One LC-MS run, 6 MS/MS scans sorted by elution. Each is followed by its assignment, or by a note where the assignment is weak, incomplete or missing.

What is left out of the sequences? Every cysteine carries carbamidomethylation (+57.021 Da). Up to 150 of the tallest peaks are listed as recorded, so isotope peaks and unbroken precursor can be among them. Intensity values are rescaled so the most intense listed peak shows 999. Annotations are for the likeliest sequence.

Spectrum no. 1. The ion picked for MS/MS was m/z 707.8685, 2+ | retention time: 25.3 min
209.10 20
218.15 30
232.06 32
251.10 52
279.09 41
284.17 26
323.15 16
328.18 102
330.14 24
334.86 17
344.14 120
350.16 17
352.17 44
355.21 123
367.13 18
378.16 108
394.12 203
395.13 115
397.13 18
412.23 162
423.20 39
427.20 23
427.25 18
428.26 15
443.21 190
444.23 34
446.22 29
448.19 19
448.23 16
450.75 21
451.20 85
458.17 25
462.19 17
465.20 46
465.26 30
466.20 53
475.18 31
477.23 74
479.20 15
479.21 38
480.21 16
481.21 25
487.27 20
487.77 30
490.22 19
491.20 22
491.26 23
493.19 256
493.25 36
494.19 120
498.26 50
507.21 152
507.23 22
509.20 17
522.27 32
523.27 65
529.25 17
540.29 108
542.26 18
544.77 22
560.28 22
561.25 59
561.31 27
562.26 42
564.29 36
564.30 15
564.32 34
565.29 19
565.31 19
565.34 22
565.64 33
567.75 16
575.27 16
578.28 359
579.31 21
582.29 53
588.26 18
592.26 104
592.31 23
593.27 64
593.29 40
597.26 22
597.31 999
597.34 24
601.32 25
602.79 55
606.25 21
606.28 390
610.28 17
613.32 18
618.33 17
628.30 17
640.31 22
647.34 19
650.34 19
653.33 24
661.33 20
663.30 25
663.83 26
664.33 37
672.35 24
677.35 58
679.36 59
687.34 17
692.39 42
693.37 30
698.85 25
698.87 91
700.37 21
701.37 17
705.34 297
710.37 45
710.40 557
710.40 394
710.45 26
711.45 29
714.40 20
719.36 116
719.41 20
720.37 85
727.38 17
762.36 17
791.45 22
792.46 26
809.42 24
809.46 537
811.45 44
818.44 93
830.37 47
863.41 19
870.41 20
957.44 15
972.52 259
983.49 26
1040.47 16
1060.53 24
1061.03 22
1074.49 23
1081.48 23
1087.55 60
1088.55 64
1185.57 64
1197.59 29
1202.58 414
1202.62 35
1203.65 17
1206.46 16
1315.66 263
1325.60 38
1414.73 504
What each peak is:
218.15: y2 +AK
355.21: y3 +H
412.23: y4 +G
540.29: y5 +Q
597.31: y6 +G
710.40: y7 +I
809.46: y8 +V
972.52: y9 +Y
1087.55: y10 +D
1202.58: y11 +D
1315.66: y12 +L
328.18: b3 +VLD
443.21: b4 +D
606.28: b5 +Y
705.34: b6 +V
818.44: b7 +I
1060.53: b10 +GQG
1197.59: b11 +H
523.27: y5-NH3
693.37: y7-NH3
593.29: y11-NH3^2
588.26: b5-H2O
687.34: b6-H2O
578.28: a5
677.35: a6
698.87: p-H2O^2
1414.73: p
323.15: internal-QGH
344.14: internal-LDD
378.16: internal-DYV
394.12: internal-DDY
493.19: internal-DDYV
507.21: internal-LDDY
395.13: internal-DDY+i
494.19: internal-DDYV+i
1088.55: y10+i
Proposed peptide: VLDDYVIGQGHAK [0.99]
Modified residues: none
Share of listed intensity explained: 65%
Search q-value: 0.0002
From protein: ATP-dependent Clp protease ATP-binding subunit ClpX (clpX, B8GX14)
Order taken from the database: A12-K13

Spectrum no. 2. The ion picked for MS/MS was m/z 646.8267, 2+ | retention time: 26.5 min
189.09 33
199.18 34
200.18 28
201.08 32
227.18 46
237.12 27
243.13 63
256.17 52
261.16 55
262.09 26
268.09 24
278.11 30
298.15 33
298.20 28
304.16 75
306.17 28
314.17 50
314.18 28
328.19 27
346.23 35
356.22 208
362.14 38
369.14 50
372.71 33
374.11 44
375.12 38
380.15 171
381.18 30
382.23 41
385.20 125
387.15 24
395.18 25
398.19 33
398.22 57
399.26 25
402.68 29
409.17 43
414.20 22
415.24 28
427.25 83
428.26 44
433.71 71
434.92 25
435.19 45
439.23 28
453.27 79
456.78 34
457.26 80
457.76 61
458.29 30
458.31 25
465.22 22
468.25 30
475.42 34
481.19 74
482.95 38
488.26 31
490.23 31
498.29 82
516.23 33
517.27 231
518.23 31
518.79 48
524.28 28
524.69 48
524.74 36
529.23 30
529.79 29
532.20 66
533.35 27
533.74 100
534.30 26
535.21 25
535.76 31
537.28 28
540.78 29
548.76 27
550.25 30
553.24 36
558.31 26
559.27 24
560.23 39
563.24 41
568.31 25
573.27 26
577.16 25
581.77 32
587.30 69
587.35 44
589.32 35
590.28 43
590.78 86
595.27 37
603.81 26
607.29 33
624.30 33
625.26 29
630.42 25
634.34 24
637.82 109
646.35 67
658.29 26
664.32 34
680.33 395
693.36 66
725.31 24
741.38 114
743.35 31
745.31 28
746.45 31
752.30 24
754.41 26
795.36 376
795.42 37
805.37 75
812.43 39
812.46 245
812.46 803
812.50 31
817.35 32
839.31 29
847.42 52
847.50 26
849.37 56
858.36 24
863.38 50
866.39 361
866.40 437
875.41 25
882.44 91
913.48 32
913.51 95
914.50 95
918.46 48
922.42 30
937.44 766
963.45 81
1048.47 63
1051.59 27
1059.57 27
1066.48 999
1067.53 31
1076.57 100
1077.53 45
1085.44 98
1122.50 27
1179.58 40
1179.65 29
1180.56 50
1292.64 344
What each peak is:
304.16: y2 +ER
517.27: y4 +NV
680.33: y5 +Y
795.36: y6 +D
398.19: y6^2
866.40: y7 +A
433.71: y7^2
937.44: y8 +A
1066.48: y9 +Q(+0.98)
533.74: y9^2
1179.58: y10 +L
590.28: y10^2
227.18: b2 +LL
356.22: b3 +Q(+0.98)
427.25: b4 +A
498.29: b5 +A
849.37: y7-NH3
1048.47: y9-H2O
524.74: y9-H2O^2
581.77: y10-NH3^2
199.18: a2
637.82: p-H2O^2
1292.64: p
243.13: internal-LQ(+0.98)
278.11: internal-YN
314.17: internal-LQ(+0.98)A
385.20: internal-LQ(+0.98)AA
387.15: internal-Q(+0.98)AAD
Proposed peptide: LLQ(+0.98)AADYNVER [0.99]
Modified residues: deamidation on Q3
Share of listed intensity explained: 44%
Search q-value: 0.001
From protein: ATP-dependent Clp protease ATP-binding subunit ClpX (clpX, B8GX14)
Order taken from the database: N8-V9, E10-R11

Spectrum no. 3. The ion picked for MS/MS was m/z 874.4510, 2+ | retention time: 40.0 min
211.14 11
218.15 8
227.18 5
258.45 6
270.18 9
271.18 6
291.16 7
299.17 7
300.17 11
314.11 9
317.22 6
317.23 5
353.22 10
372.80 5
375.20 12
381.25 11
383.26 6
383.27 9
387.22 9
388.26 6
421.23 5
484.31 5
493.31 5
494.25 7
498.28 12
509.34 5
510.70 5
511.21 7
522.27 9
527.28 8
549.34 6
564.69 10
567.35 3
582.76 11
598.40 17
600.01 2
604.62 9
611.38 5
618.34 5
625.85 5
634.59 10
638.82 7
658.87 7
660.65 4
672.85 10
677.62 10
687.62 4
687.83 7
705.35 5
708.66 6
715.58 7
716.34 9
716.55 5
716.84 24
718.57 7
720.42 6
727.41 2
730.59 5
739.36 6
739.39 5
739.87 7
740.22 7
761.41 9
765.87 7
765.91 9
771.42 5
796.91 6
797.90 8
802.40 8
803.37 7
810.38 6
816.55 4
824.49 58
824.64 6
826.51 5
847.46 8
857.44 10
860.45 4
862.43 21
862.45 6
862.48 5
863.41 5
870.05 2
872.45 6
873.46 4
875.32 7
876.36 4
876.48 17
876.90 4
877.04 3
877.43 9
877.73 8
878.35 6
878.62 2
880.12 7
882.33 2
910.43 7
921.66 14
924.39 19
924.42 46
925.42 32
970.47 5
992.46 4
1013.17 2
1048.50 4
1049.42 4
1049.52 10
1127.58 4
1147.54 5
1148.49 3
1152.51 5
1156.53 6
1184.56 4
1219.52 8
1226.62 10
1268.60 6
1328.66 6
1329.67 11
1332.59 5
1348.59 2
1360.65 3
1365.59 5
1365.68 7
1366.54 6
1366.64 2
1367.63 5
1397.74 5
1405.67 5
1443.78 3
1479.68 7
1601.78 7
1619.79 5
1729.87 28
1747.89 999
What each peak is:
218.15: y2 +AK
317.22: y3 +V
388.26: y4 +A
598.40: y6 +PL
824.49: y8 +PE
1048.50: y10 +AD(+37.96)
739.87: y14^2
270.18: b3 +GVL
383.26: b4 +I
484.31: b5 +T
771.42: b8 +TDA
924.42: b9 +D(+37.96)
1360.65: b13
1601.78: b16 +AVA
1348.59: y13-NH3
567.35: b6-H2O
1747.89: p
925.42: b9+i
Proposed peptide: GVLITTDADPEPLAVAK plus a potassium ion in place of a proton (+37.956 Da), site not determined [0.40]

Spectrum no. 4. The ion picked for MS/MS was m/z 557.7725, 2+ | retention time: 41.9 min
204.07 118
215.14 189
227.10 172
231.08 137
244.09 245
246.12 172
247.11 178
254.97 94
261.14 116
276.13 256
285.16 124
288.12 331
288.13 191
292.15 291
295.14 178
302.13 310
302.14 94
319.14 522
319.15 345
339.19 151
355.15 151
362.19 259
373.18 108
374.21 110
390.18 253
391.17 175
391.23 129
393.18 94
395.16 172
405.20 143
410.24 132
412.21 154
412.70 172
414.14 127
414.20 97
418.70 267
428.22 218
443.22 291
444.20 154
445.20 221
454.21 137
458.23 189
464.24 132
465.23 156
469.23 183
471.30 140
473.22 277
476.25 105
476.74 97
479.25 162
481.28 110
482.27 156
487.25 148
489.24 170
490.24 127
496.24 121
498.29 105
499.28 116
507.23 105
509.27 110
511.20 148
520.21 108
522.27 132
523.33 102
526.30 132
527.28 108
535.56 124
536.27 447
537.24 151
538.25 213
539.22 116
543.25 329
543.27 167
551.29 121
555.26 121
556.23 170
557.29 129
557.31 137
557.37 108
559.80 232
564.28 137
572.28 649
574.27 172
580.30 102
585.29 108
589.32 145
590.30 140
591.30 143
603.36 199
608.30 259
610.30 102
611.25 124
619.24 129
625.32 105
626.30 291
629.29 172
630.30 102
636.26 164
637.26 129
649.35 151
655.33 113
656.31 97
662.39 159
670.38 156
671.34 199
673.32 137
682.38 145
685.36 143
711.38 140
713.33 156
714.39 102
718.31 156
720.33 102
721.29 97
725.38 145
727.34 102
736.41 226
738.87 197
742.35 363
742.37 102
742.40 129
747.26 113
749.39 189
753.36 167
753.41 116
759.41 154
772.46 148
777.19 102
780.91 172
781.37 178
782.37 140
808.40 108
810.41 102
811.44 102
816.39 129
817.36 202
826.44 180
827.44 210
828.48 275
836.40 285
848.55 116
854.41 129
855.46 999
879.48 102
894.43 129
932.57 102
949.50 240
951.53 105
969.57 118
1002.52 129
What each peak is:
261.14: y2 +LE
362.19: y3 +T
626.30: y5 +TY
725.38: y6 +V
319.14: b3 +NGF
390.18: b4 +A
489.24: b5 +V
590.30: b6 +T
753.36: b7 +Y
854.41: b8 +T
608.30: y5-H2O
572.28: b6-H2O
836.40: b8-H2O
Proposed peptide: NGFAVTYTLE [0.98]
Modified residues: none
Share of listed intensity explained: 13%
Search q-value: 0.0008
From protein: Outer membrane protein assembly factor BamA (bamA, A0A0H3C9L0)
Order taken from the database: N1-F3, L9-E10

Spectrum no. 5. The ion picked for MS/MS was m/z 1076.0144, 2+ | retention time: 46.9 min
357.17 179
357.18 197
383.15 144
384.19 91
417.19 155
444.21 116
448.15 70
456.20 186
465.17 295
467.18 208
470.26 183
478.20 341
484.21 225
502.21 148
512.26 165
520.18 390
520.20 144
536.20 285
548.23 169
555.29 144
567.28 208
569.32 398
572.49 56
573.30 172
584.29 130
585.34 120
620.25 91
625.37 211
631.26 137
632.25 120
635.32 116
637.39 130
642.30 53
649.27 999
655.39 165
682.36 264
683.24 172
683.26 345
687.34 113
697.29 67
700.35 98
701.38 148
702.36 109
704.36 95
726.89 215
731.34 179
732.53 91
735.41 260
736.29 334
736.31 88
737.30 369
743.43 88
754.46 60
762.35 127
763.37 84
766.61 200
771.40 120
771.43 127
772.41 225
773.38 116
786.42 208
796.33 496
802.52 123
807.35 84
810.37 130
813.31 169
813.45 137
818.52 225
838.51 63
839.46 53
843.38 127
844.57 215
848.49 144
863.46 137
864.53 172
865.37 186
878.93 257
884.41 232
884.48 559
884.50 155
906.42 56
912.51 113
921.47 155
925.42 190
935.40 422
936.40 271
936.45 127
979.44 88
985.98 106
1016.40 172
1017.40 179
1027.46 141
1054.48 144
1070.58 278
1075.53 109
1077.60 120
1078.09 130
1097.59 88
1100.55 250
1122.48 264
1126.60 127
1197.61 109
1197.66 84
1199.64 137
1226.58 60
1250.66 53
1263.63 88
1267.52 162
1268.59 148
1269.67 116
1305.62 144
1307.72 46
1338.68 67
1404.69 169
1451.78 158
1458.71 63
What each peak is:
520.18: y5
683.26: y6 +Y
796.33: y7 +L
1267.52: y13
771.40: b8
884.50: b9 +I
1126.60: b12 +GQG
1197.61: b13 +A
865.37: y8-H2O
512.26: b5-H2O
682.36: b7-H2O
1250.66: b14-H2O
1338.68: b15-NH3
1451.78: b16-NH3
Proposed peptide: VMPTTAVAIGQGAASLYADDAE [0.85]
Modified residues: none
Share of listed intensity explained: 14%
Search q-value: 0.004
From protein: Pyrroline-5-carboxylate reductase (proC, A0A0H3C3Y5)
Order taken from the database: V1-A8, G10-G12, A14-S15, A18-E22

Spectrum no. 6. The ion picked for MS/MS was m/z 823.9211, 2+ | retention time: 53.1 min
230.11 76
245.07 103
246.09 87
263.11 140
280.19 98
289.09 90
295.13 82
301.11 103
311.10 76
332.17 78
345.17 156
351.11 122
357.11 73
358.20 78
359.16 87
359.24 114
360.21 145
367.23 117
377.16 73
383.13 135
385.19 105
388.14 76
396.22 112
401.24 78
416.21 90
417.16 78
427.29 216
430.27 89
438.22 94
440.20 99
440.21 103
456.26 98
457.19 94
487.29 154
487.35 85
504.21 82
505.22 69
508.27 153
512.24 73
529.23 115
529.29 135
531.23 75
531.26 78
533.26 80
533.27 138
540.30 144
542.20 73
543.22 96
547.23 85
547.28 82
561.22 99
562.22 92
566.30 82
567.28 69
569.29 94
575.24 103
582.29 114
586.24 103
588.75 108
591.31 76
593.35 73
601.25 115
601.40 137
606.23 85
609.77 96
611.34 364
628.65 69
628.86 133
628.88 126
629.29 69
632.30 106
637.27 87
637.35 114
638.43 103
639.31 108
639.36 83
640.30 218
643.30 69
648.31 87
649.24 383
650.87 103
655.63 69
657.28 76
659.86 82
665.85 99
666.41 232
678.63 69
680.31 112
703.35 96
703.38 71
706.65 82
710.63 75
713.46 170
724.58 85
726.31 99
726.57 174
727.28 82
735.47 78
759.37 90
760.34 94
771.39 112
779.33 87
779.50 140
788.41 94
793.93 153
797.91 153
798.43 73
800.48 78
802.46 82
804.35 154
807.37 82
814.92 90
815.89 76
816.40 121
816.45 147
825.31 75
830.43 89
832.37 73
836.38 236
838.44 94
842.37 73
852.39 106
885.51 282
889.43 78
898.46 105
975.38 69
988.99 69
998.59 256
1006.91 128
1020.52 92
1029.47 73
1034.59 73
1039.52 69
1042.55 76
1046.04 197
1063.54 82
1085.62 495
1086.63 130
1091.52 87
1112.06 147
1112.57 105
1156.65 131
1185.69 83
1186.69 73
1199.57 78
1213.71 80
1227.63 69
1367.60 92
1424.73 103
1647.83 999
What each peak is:
359.24: y3 +ALR
430.27: y4 +A
487.29: y5 +G
713.46: y7 +IL
885.51: y9 +GD
998.59: y10 +L
1085.62: y11 +S
1156.65: y12 +A
650.87: y14^2 +SG
649.24: b8
1199.57: b14-H2O
814.92: p-H2O^2
1086.63: y11+i
Proposed peptide: GSSDSGASLGDILGAALR [0.99]
Modified residues: none
Share of listed intensity explained: 14%
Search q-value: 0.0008
From protein: 30S ribosomal protein S1 (CCNA_03702, A0A0H3CCW5)
Order taken from the database: G1-D4, S5-G6, G10-D11, A16-R18

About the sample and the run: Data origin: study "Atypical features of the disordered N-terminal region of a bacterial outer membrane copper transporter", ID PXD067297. Origin (species): Caulobacter vibrioides NA1000. Enzyme: trypsin. For these measurements the instrument was timsTOF Pro.